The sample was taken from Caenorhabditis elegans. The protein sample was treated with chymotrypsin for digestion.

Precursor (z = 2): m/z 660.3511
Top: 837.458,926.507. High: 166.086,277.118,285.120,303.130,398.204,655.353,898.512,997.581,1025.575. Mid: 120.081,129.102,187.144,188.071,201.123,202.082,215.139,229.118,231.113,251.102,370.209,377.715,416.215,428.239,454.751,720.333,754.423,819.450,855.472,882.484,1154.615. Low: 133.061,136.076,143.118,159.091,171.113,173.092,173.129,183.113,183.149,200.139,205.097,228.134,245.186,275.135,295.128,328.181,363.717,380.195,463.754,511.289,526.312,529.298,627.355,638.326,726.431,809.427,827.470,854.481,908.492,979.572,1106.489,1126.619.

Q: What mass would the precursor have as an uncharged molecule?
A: The value is 1318.688 Da, the product of (m/z − 1.00728) and 2.

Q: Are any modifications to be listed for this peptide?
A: No, none.

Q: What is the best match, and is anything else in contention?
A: QRLGAEVTAVEF [99%]

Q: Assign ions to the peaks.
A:
imm. F	120.081
int. LG-CO	143.118
y(1)	166.086
int. LG	171.113
int. TA	173.092
int. VT-CO	173.129
int. VT-H2O	183.113
int. VT	201.123
int. EV	229.118
y(2)-H2O	277.118
y(2)	295.128
b(6)++	328.181
b(7)++	377.715
b(8)++	428.239
b(9)-H2O++	454.751
b(9)++	463.754
b(5)	526.312
a(6)	627.355
b(6)-NH3	638.326
b(6)	655.353
a(7)	726.431
b(7)	754.423
a(8)	827.470
b(8)-H2O	837.458
b(8)	855.472
a(9)	898.512
b(9)-H2O	908.492
b(9)	926.507
a(10)	997.581
b(10)	1025.575
a(11)	1126.619
b(11)	1154.615

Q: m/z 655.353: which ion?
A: You are looking at b(6) at m/z 655.353, which corresponds to the first 6 residues (QRLGAE), charge 1+.